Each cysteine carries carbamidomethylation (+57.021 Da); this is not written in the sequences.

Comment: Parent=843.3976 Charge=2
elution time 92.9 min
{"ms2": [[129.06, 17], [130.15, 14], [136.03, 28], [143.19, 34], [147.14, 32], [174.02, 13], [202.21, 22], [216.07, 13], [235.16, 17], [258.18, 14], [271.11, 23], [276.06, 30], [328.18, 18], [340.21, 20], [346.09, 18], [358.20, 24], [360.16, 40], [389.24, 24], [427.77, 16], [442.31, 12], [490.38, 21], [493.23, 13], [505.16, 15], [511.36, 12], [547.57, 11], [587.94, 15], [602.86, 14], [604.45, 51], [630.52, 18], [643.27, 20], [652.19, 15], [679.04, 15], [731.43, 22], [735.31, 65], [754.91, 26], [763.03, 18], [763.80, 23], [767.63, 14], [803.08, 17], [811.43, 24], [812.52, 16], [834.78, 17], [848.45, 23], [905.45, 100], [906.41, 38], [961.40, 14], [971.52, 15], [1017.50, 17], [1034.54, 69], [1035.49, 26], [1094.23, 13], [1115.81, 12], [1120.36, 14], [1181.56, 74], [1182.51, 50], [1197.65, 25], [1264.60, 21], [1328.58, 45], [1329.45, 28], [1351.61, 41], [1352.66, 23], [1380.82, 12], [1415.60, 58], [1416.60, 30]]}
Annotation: y1 +K 147.14, y2 +E 276.06, y3 +L 389.24, y4 +T 490.38, y5 +N 604.45, y6 +M 735.31, y7 +L 848.45, y8 +G 905.45, y9 +E 1034.54, y10 +F 1181.56, y11 +M[Oxidation] 1328.58, y12 +S 1415.60, b2 +AA 143.19, b3 +Q 271.11, b4 +S 358.20, b5 +M[Oxidation] 505.16, b6 +F 652.19, y1-H2O 129.06, y2-H2O 258.18, y9-NH3 1017.50, b4-H2O 340.21, y8 isotope 906.41, y9 isotope 1035.49, y10 isotope 1182.51, y11 isotope 1329.45, y12 isotope 1416.60
Candidate sequences:
  AAQSM[Oxidation]FEGLMNTLEK (0.99)
Modified residues: oxidation on M5; Chemical formula: C71H116N18O25S2; Monoisotopic mass: 1684.7800 Da; Precursor error: +0.4 ppm; Share of listed intensity explained: 58%; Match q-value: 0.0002; Protein: Apolipoprotein Bb, tandem duplicate 1 isoform X1 (apobb.1, A0A8M2B7H0); Position in protein: 3468-3482; Residues whose order the peaks leave open: none

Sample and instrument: organism=Danio rerio. Recorded for this sample: material: extracellular vesicles. Digestion was done with trypsin. Instrument and fragmentation method: LTQ Orbitrap, HCD. Fragment m/z values are accurate only to about 0.5.